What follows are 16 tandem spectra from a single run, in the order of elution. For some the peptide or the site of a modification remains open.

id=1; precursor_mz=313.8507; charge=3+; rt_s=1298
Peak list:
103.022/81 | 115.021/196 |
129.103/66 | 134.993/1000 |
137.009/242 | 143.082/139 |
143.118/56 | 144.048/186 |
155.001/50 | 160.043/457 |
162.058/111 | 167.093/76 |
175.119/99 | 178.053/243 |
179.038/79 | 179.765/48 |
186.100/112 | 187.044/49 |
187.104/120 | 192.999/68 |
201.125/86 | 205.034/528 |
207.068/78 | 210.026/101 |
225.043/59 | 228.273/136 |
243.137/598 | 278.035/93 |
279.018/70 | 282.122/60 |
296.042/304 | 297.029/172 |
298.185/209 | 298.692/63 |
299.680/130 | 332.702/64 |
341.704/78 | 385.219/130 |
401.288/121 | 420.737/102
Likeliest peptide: VASSH[Carbamidomethyl]IIR
Conf.: 40%
Ion assignments: 143.118 [a2], 175.119 [y1], 298.185 [y4^2], 332.702 [y5-18^2], 341.704 [y5^2], 385.219 [y6^2], 401.288 [y3], 420.737 [y7^2]

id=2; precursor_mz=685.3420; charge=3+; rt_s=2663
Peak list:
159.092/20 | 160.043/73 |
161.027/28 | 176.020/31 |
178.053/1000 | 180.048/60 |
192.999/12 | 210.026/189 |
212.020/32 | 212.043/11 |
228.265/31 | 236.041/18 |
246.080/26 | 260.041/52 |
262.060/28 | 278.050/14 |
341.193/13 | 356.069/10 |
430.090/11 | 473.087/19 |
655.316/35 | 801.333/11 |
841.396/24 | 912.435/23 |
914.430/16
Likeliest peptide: VKPAHSVC[Carbamidomethyl]YVAWGGAEHGK as its M+1 isotope
Conf.: 60%
Ion assignments: 159.092 [immonium W], 341.193 [y3], 655.316 [y7], 841.396 [y8], 912.435 [y9]

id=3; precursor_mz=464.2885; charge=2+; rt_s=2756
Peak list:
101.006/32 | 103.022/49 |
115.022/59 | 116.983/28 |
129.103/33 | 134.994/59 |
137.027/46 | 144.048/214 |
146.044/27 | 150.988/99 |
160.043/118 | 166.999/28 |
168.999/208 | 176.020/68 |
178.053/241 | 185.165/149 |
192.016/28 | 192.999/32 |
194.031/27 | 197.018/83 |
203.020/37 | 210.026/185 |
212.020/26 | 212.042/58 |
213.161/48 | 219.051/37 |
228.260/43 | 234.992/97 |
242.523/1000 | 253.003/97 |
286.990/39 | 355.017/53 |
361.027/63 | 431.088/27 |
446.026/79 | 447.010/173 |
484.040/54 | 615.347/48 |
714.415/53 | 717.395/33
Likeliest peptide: VLVGPNVTK as its M+1 isotope
Conf.: 50%
Ion assignments: 129.103 [y1-18], 185.165 [a2], 213.161 [b2], 615.347 [y6], 714.415 [y7]

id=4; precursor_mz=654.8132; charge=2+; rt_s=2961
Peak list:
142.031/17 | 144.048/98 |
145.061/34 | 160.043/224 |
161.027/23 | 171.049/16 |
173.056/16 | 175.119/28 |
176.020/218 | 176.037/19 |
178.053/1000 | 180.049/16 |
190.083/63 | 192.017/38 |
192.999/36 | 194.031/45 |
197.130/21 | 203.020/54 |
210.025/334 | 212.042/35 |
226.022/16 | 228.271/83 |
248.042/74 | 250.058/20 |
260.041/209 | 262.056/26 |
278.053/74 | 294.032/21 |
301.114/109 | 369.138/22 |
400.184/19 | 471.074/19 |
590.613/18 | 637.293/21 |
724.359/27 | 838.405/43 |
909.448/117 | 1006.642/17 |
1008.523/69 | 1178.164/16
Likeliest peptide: [Carbamyl]-EQVANSSFVER
Conf.: 40%
Ion assignments: 145.061 [a1], 173.056 [b1], 175.119 [y1], 301.114 [b2], 400.184 [b3], 724.359 [y6], 838.405 [y7], 909.448 [y8]

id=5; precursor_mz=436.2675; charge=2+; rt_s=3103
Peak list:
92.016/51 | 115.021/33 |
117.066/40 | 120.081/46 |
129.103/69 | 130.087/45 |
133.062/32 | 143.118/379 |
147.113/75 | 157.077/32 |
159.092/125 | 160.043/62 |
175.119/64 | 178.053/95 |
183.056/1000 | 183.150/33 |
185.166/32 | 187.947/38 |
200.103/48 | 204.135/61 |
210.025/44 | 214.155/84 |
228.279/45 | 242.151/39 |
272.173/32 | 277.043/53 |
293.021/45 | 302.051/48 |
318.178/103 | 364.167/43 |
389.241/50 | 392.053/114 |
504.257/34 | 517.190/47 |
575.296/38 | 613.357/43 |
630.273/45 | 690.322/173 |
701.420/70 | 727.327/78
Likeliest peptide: [Carbamidomethyl]-LAQILEK
Conf.: 55%
Ion assignments: 129.103 [y1-18], 130.087 [y1-17], 143.118 [a1], 147.113 [y1], 214.155 [a2], 242.151 [b2], 389.241 [y3], 613.357 [y5-17], 701.420 [y6]

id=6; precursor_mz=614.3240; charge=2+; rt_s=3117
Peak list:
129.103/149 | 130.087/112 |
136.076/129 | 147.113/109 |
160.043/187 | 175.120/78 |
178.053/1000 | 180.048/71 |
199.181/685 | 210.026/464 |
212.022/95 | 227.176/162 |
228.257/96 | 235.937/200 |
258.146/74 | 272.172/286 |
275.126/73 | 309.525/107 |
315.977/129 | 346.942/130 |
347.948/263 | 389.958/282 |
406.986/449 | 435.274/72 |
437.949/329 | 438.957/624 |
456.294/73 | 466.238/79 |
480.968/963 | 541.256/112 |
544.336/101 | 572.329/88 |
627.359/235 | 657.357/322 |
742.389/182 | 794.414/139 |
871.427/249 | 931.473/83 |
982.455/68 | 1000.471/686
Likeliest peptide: LIEEDGNAIPR as its M+1 isotope
Conf.: 99%
Ion assignments: 175.120 [y1], 199.181 [a2], 227.176 [b2], 272.172 [y2], 456.294 [y4], 627.359 [y6], 742.389 [y7], 871.427 [y8], 982.455 [y9-18], 1000.471 [y9]

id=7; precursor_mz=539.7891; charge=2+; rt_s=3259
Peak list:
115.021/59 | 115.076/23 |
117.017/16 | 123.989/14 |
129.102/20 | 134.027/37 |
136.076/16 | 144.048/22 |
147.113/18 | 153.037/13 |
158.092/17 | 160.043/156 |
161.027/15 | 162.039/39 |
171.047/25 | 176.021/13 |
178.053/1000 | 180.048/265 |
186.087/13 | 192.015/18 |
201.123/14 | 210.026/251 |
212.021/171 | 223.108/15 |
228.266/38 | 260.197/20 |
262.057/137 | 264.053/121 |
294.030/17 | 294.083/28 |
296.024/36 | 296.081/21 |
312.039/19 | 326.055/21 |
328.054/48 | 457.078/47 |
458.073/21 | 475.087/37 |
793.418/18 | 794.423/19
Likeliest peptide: NAVEVYINR as its M+1 isotope
Conf.: 30%
Ion assignments: 136.076 [immonium Y], 158.092 [a2], 186.087 [b2], 793.418 [y6], 794.423 [y6 isotope]

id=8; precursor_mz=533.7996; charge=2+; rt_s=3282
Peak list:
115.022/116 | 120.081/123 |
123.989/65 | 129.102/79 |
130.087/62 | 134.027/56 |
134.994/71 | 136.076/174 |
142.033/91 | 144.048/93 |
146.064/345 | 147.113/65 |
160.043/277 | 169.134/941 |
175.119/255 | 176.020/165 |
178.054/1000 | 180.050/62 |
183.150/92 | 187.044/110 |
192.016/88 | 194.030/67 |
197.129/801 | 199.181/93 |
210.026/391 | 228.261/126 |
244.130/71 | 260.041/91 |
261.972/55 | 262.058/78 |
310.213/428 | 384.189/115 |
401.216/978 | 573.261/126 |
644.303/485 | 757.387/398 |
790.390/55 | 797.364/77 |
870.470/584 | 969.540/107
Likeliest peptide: PVLIAGDPER
Conf.: 99%
Ion assignments: 169.134 [a2], 175.119 [y1], 197.129 [b2], 310.213 [b3], 384.189 [y3-17], 401.216 [y3], 573.261 [y5], 644.303 [y6], 757.387 [y7], 870.470 [y8], 969.540 [y9]

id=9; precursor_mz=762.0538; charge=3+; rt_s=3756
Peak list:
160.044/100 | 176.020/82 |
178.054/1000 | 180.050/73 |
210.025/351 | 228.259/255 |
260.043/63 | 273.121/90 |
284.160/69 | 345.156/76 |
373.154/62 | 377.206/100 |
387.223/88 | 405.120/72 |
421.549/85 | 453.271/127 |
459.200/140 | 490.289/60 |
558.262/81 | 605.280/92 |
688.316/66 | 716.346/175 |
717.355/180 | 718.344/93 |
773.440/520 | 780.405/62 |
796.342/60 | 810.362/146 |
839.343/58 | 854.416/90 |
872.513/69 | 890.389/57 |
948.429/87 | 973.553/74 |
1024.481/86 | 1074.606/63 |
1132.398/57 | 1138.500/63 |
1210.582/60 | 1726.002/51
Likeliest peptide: VSALHASNDENATTVPSVITEK as its M+1 isotope
Conf.: 90%
Ion assignments: 273.121 [ASN internal], 284.160 [VPS internal], 377.206 [y3], 387.223 [y7^2], 490.289 [y4], 605.280 [b12^2], 773.440 [y7], 780.405 [b8], 872.513 [y8], 973.553 [y9], 1024.481 [b10], 1074.606 [y10], 1138.500 [b11]

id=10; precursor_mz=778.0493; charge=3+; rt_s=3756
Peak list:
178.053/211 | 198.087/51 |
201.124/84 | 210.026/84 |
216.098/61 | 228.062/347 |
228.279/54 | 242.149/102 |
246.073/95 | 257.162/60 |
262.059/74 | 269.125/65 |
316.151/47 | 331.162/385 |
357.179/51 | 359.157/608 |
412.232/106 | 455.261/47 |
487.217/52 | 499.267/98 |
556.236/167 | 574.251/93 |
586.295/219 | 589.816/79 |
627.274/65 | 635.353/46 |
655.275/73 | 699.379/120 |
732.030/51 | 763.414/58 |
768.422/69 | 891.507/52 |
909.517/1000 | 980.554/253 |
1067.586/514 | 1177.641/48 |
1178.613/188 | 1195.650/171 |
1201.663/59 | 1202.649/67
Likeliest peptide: [Carbamidomethyl]-AKLPSDVPQEQADQLYNAC[Carbamidomethyl]K
Conf.: 30%
Alternatives: RHHHHHHHHHHHQKHQK 20%
More than one peptide fits the precursor and some of the fragments.
Ion assignments (top candidate): 257.162 [b2], 655.275 [y5], 768.422 [b7]

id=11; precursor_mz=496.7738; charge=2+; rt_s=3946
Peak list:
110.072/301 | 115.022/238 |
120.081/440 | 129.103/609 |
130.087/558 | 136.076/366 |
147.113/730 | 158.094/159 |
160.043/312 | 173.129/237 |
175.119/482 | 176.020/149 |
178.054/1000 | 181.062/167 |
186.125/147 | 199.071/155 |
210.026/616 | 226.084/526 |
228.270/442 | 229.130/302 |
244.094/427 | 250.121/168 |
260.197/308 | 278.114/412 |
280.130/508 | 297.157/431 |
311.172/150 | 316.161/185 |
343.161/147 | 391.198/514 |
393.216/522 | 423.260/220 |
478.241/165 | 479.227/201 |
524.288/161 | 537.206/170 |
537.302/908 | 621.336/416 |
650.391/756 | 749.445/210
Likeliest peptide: ENVINYIK
Conf.: 99%
Ion assignments: 129.103 [y1-18], 130.087 [y1-17], 136.076 [immonium Y], 147.113 [y1], 226.084 [b2-18], 244.094 [b2], 260.197 [y2], 343.161 [b3], 391.198 [INY internal], 423.260 [y3], 537.302 [y4], 650.391 [y5]

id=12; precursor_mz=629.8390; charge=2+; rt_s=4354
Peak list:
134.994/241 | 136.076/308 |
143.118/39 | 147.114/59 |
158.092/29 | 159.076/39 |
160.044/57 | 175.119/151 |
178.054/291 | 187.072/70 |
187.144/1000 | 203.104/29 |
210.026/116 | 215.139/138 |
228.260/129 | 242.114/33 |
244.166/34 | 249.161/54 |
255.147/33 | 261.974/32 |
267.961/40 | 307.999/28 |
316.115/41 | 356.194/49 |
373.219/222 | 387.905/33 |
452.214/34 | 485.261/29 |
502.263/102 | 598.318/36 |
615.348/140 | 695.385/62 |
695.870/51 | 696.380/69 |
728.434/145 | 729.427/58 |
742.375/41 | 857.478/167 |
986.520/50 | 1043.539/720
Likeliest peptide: TIGEELLEPTR as its M+1 isotope
Conf.: 99%
Ion assignments: 158.092 [y1-17], 159.076 [GE-28 internal], 175.119 [y1], 187.072 [GE internal], 187.144 [a2], 215.139 [b2], 244.166 [a3], 316.115 [GEE internal], 356.194 [y3-17], 373.219 [y3], 485.261 [EELL internal], 502.263 [y4], 598.318 [y5-17], 615.348 [y5], 728.434 [y6], 857.478 [y7], 986.520 [y8], 1043.539 [y9]

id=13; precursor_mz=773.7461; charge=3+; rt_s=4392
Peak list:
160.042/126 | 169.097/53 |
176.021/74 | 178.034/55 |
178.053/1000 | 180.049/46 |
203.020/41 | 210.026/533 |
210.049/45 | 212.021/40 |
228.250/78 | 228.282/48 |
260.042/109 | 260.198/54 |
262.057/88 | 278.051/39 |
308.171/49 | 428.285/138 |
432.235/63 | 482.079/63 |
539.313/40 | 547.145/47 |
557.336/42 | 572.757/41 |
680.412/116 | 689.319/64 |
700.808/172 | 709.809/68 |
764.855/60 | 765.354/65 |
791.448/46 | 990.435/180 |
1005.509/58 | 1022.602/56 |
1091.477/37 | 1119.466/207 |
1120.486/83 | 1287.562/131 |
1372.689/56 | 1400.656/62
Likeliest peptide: GIHVEVSGPEYQTLQPIHVSK as its M+1 isotope
Conf.: 60%
Ion assignments: 308.171 [b3], 680.412 [y6], 791.448 [y7-17], 1005.509 [b10], 1022.602 [y9]

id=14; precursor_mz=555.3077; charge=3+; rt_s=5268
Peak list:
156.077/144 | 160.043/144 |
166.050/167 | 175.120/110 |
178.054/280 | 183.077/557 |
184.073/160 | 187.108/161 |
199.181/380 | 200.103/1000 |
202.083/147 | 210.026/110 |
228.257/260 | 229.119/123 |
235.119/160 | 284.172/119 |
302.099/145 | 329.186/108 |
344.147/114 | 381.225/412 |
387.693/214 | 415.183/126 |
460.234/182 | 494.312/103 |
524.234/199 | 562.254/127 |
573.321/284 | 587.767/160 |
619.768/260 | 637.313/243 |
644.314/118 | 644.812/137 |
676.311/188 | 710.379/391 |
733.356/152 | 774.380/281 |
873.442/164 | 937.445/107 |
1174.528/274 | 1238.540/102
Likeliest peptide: [Carbamidomethyl]-SGLSAEQVDLLLPHK
Conf.: 35%
Ion assignments: 184.073 [b2-18], 202.083 [b2], 284.172 [y2], 381.225 [y3], 494.312 [y4]

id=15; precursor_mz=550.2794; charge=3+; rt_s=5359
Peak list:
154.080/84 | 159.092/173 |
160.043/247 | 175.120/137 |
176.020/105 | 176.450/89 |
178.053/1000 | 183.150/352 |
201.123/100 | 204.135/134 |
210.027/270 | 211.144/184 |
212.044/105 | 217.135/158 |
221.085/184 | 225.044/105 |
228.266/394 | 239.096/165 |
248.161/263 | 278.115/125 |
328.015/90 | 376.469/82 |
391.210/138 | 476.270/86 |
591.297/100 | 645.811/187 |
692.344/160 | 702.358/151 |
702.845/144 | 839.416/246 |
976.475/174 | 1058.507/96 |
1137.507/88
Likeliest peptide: FPLWQHFTDEVTK as its M+1 isotope
Conf.: 99%
Ion assignments: 159.092 [immonium W], 217.135 [a2], 248.161 [y2], 476.270 [y4], 591.297 [y5], 645.811 [y10^2], 692.344 [y6], 702.358 [y11^2], 839.416 [y7], 976.475 [y8]

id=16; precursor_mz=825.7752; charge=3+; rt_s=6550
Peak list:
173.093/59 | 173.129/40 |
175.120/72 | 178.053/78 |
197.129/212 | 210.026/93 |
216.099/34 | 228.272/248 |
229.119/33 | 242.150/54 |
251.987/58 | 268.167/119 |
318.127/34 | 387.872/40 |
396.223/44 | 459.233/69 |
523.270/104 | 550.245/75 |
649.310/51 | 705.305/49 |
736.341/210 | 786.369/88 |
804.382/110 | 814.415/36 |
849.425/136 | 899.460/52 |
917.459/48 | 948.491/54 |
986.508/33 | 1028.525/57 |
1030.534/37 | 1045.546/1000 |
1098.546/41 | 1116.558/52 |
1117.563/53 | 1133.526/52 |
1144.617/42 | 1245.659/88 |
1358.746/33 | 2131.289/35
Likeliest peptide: TATGESSAVLQALTVPVISVSQC[Carbamidomethyl]R as its M+1 isotope
Conf.: 99%
Ion assignments: 173.093 [b2], 175.120 [y1], 197.129 [VP internal], 216.099 [SQ internal], 242.150 [LQ internal], 318.127 [y2-17], 523.270 [y9^2], 550.245 [y4], 649.310 [y5], 705.305 [b8], 736.341 [y6], 786.369 [b9-18], 804.382 [b9], 849.425 [y7], 899.460 [b10-18], 917.459 [b10], 948.491 [y8], 1028.525 [y9-17], 1045.546 [y9], 1098.546 [b12-18], 1116.558 [b12], 1117.563 [b12 isotope], 1144.617 [y10], 1245.659 [y11], 1358.746 [y12]

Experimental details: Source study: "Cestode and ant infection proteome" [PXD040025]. The origin of the sample is Temnothorax nylanderi. Haemolymph in ammonium bicarbonate, reduced (DTT), alkylated (iodoacetamide), LysC/trypsin digested, C18 StageTip; nanoLC 50 cm C18, 90 min gradient, Orbitrap Exploris 480 Top20 DDA with HCD. Digestion of the proteins employed trypsin. The technique used to fragment the peptides was HCD.